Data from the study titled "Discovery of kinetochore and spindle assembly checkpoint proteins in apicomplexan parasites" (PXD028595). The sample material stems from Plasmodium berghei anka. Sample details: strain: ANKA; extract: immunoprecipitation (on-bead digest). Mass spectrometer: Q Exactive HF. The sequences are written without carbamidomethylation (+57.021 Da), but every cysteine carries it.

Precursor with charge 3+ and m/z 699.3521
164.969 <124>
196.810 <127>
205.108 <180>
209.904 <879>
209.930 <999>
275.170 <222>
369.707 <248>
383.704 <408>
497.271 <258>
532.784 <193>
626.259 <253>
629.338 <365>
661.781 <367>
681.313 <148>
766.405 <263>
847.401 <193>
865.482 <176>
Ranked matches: no reliable match
Precursor neutral mass: 2095.034 Da